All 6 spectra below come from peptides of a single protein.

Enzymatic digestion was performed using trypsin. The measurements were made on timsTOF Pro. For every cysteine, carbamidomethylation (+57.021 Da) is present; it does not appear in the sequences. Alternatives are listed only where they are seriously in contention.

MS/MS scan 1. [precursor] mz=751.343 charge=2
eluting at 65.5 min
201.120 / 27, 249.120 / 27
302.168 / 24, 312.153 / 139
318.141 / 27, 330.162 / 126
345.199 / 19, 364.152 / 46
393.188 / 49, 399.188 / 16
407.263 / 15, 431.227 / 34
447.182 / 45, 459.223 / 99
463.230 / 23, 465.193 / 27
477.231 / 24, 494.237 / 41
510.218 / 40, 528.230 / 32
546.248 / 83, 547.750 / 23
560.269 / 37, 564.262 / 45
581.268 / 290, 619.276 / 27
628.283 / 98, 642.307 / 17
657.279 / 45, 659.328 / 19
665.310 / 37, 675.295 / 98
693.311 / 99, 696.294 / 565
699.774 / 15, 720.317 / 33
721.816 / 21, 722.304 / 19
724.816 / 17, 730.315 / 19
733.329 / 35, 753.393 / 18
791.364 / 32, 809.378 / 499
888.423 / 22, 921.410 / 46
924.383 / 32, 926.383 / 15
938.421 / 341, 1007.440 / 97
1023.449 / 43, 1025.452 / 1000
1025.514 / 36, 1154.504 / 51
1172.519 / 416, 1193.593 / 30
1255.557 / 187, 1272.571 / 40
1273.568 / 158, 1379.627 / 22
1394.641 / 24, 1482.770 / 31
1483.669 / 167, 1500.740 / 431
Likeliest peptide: DLTFSEIDSTSMR (secure)
Identified fragments:
201.120,a2
249.120,int(TF)
302.168,a3
312.153,b3-H2O
330.162,b3
393.188,y3
459.223,b4-H2O
465.193,int(TFSE)
477.231,b4
494.237,y4
546.248,b5-H2O
564.262,b5
581.268,y5
628.283,y11-H2O++
665.310,a6
675.295,b6-H2O
693.311,b6
696.294,y6
791.364,y7-H2O
809.378,y7
921.410,b8
938.421,y8
1007.440,y9-H2O
1025.452,y9
1154.504,y10-H2O
1172.519,y10
1255.557,y11-H2O
1273.568,y11

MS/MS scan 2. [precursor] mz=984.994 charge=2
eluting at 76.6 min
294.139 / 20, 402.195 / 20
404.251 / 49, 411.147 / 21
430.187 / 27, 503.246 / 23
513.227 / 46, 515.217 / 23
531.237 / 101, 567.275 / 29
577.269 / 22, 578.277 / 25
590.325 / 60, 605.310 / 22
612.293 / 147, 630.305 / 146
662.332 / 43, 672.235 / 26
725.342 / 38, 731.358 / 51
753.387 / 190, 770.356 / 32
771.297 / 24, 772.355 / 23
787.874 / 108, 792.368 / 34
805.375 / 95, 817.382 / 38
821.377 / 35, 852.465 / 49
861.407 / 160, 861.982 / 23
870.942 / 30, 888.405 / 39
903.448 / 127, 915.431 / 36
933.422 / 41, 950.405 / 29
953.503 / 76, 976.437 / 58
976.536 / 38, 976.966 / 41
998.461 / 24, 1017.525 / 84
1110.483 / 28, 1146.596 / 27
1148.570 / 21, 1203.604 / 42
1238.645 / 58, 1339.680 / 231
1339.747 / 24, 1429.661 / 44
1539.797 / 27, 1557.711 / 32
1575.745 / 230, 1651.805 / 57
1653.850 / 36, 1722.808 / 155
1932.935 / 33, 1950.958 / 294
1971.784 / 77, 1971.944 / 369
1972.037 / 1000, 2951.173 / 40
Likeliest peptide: VESNTVTGDLTVYWVASK (secure)
Identified fragments:
402.195,a4
404.251,y4
430.187,b4
503.246,a5
513.227,b5-H2O
531.237,b5
590.325,y5
612.293,b6-H2O
630.305,b6
731.358,b7
753.387,y6
770.356,b8-H2O
852.465,y7
870.942,y16++
953.503,y8
998.461,b10-H2O
1238.645,y11
1339.680,y12
1539.797,y14
1653.850,y15

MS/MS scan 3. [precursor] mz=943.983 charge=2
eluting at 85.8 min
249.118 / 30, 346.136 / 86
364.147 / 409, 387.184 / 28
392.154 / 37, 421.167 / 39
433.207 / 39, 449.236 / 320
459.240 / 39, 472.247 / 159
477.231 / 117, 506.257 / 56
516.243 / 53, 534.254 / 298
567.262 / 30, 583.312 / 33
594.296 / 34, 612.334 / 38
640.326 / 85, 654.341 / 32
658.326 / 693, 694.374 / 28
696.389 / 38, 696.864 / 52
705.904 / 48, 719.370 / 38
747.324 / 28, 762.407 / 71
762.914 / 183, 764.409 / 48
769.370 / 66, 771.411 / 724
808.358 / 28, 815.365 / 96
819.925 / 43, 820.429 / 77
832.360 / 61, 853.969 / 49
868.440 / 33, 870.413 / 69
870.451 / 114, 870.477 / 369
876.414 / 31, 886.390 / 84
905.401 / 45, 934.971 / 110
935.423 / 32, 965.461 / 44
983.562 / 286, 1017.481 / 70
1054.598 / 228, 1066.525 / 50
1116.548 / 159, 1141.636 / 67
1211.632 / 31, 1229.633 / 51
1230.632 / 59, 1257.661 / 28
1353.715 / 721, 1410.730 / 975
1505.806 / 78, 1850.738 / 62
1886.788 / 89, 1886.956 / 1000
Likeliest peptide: FTDIGPDSALVIWEAPR (secure)
Identified fragments:
249.118,b2
346.136,b3-H2O
364.147,b3
387.184,int(TDIG)
449.236,a4
472.247,y4
477.231,b4
506.257,a5
516.243,b5-H2O
534.254,b5
658.326,y5
696.864,y13-H2O++
762.407,y14++
771.411,y6
819.925,y15++
820.429,y15++ iso1
870.451,y16++
870.477,y7
886.390,b9-H2O
934.971,prec-H2O++
983.562,y8
1017.481,b10
1054.598,y9
1116.548,b11
1141.636,y10
1211.632,b12-H2O
1229.633,b12
1230.632,b12 iso1
1353.715,y12
1410.730,y13
1505.806,y14-H2O
1886.956,prec

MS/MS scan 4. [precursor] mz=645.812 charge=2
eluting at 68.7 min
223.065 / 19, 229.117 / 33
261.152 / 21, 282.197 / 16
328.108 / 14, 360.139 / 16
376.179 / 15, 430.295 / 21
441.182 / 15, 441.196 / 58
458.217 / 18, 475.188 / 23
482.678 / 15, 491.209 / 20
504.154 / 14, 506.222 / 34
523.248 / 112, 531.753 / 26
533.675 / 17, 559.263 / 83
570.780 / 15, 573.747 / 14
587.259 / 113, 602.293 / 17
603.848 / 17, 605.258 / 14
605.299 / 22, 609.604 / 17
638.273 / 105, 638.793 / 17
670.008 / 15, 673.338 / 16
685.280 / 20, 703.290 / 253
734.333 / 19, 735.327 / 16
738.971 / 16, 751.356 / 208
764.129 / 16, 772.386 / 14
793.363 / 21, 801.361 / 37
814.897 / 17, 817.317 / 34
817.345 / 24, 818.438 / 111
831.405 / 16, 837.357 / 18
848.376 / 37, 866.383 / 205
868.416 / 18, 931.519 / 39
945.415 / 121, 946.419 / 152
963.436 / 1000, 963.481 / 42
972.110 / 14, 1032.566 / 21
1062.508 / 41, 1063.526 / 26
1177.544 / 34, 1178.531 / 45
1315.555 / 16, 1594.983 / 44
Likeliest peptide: LDVPDLDFDNK (secure)
Identified fragments:
229.117,b2
261.152,y2
376.179,y3
441.196,int(PDLD)
491.209,int(DLDF)
506.222,y4-NH3
523.248,y4
531.753,y9++
638.273,y5
703.290,int(PDLDFD)
734.333,y6-NH3
751.356,y6
848.376,y7-H2O
866.383,y7
945.415,y8-H2O
946.419,y8-NH3
963.436,y8
1062.508,y9

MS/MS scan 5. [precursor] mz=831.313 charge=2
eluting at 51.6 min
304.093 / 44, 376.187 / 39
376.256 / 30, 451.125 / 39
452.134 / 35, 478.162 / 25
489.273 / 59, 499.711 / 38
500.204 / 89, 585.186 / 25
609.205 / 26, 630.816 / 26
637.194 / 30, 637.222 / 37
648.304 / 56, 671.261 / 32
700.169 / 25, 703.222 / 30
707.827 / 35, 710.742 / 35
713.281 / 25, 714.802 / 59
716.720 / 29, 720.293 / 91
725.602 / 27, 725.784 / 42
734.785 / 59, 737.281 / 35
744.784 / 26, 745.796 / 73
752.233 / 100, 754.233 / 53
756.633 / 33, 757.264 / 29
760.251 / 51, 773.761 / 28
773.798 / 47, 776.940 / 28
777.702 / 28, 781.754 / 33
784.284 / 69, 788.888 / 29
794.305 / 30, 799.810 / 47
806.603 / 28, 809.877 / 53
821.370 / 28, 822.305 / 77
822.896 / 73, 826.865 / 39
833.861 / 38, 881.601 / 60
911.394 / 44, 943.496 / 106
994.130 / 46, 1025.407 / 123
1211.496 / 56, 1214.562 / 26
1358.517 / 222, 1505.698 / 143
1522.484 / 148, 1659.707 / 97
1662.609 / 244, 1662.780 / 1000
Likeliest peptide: DGMM(+15.99)WDCTCIGSGR (secure)
Identified fragments:
304.093,b3
376.187,y4
451.125,b4
489.273,y5
637.222,b5
671.261,y11-NH3++
752.233,b6
773.798,y13++
822.305,prec-H2O++
1025.407,y9
1211.496,y10
1358.517,y11

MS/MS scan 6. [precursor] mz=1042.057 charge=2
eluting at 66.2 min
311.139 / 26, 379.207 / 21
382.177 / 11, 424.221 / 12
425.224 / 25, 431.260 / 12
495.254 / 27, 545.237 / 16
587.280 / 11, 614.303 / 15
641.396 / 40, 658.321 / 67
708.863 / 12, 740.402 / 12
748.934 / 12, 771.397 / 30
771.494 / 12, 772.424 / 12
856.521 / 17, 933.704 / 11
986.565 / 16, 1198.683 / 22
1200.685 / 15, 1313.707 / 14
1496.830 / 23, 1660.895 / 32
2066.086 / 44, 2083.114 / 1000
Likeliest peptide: FYIYAINGGVESKPLVGQK (secure)
Identified fragments:
311.139,b2
424.221,b3
431.260,y4
587.280,b4
641.396,y6
658.321,b5
740.402,y15-NH3++
748.934,y15++
771.397,b6
856.521,y8
1198.683,y12
1496.830,y15
2083.114,prec

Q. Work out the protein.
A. Fibronectin (fn1b, A0A8C9ZX75, Sander lucioperca).